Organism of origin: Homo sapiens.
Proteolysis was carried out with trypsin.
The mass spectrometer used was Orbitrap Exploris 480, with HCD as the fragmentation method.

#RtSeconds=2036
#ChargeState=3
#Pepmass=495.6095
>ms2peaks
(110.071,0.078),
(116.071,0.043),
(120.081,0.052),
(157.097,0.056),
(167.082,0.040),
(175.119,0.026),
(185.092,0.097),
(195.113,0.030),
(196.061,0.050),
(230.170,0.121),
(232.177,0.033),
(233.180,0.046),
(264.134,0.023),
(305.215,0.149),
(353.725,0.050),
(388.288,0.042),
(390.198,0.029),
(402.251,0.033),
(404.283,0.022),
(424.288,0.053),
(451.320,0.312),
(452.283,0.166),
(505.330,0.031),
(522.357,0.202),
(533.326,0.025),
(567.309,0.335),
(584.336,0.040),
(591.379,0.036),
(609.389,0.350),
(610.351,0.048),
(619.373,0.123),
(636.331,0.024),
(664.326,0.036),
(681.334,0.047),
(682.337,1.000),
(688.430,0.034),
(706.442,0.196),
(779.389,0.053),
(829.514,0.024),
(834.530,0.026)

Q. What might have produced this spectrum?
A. {"(tmtpro)-FDDPPSAK(tmtpro)": "99%"}

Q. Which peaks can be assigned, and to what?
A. 120.08 [immonium F] | 157.10 [internal PS-CO] | 167.08 [internal PS-H2O] | 185.09 [internal PS] | 195.11 [internal PP] | 305.22 [whole tag] | 353.73 [y4^2] | 402.25 [y5^2] | 424.29 [a1] | 451.32 [y1] | 452.28 [b1] | 505.33 [y2-NH3] | 522.36 [y2] | 567.31 [b2] | 591.38 [y3-H2O] | 609.39 [y3] | 664.33 [b3-H2O] | 682.34 [b3] | 688.43 [y4-H2O] | 706.44 [y4] | 779.39 [b4]